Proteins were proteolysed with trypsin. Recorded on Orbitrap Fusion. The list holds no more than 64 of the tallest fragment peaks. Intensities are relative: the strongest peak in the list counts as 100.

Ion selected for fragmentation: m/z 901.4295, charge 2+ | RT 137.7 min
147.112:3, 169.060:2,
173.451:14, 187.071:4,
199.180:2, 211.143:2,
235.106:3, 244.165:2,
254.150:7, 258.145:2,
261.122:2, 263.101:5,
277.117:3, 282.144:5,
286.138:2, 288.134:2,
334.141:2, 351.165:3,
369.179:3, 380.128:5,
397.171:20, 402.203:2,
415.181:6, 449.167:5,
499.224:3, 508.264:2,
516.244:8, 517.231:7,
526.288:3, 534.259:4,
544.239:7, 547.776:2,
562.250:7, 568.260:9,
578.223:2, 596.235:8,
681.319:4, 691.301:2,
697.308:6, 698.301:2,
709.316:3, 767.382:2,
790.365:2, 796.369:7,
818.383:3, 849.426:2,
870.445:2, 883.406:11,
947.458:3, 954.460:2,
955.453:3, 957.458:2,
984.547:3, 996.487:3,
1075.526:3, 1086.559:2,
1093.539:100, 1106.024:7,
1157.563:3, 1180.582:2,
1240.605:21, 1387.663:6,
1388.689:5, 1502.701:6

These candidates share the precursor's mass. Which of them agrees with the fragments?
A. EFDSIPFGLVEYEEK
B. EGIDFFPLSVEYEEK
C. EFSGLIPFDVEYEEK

Result: B, EGIDFFPLSVEYEEK.

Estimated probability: 99%
Fragment assignments: y1 at 147.112 | y4 at 568.260 | y5 at 697.308 | y6 at 796.369 | y7 at 883.406 | y8 at 996.487 | y9 at 1093.539 | y10 at 1240.605 | y11 at 1387.663 | y12 at 1502.701 | b2 at 187.071 | b4 at 415.181 | b5 at 562.250 | b6 at 709.316 | y2-H2O at 258.145 | y9-H2O at 1075.526 | b2-H2O at 169.060 | b3-H2O at 282.144 | b4-H2O at 397.171 | b5-H2O at 544.239 | b6-H2O at 691.301 | a6 at 681.319 | int PL at 211.143 | int DF-CO at 235.106 | int DF at 263.101 | int GID at 286.138 | int PLSVE at 526.288